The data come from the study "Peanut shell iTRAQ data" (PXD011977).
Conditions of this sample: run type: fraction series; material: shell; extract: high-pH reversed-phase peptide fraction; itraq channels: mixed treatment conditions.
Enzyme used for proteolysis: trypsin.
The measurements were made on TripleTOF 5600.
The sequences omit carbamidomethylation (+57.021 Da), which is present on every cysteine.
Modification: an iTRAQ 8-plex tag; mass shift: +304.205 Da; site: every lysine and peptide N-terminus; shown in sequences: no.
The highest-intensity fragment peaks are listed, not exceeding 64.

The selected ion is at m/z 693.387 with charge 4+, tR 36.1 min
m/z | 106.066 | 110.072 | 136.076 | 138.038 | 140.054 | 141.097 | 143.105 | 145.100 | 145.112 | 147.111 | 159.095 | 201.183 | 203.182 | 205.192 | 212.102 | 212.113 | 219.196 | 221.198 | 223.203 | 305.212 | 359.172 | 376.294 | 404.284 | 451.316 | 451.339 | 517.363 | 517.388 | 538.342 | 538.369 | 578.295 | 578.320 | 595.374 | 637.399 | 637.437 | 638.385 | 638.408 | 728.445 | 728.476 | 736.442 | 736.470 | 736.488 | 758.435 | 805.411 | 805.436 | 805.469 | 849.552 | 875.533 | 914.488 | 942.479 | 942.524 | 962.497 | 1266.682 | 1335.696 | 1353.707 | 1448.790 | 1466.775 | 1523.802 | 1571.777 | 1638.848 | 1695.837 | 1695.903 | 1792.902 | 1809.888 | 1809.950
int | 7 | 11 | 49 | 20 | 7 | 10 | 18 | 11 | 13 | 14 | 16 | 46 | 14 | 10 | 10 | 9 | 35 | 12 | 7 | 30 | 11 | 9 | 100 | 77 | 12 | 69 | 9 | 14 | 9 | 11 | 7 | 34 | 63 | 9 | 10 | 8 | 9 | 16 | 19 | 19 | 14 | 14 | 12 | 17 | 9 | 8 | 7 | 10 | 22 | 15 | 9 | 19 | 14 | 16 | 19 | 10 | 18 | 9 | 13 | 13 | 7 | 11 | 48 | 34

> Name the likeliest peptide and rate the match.
#1 GTDLNHPLNSLGNGNILVWK (confidence 0.99)

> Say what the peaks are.
mz,ion
110.072,immonium H
305.212,whole tag
451.316,y(1)
578.320,b(3)
637.399,y(2)
638.408,y(2) 13C
736.470,y(3)
805.436,b(5)
849.552,y(4)
942.479,b(6)
1266.682,b(9)
1335.696,b(10)-H2O
1353.707,b(10)
1448.790,b(11)-H2O
1466.775,b(11)
1523.802,b(12)

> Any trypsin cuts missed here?
No site was missed.

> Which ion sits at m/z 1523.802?
Assignment for m/z 1523.802: b(12), i.e. the first 12 residues (GTDLNHPLNSLG), charge 1+.

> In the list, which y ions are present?
y1, y2, y3 and y4.